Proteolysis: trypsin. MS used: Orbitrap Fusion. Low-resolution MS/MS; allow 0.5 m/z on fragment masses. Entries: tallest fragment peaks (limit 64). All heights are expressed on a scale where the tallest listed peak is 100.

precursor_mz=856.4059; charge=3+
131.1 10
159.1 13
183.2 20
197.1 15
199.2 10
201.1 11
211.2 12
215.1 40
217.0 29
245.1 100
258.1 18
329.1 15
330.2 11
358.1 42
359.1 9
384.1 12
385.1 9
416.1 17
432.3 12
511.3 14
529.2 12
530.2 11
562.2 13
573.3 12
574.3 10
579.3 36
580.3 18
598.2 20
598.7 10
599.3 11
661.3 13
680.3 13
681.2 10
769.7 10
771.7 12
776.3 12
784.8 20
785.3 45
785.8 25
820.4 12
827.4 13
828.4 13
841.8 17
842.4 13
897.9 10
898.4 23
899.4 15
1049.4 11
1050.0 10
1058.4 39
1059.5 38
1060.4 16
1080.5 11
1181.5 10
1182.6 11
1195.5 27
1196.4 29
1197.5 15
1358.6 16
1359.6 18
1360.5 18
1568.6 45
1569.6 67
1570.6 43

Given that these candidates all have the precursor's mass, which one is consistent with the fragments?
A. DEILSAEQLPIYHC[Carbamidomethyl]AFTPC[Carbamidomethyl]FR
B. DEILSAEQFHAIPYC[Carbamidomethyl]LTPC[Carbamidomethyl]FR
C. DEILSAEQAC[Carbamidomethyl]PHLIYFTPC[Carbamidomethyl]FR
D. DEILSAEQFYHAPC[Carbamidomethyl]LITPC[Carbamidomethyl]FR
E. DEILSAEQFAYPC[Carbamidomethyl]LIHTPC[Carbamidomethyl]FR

Option A.

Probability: 99%
Interpreted peaks:
- a2, 217.0
- b2, 245.1
- b3, 358.1
- b3 M+1, 359.1
- y4-NH3, 562.2
- y4, 579.3
- y4 M+1, 580.3
- y9²⁺ or y14-H2O³⁺, 598.2
- y5, 680.3
- y12²⁺, 785.3
- y6, 827.4
- y13²⁺, 841.8
- y7, 898.4
- y7 M+1, 899.4
- y17²⁺, 1049.4
- y8, 1058.4
- y9, 1195.5
- y10, 1358.6
- y12, 1568.6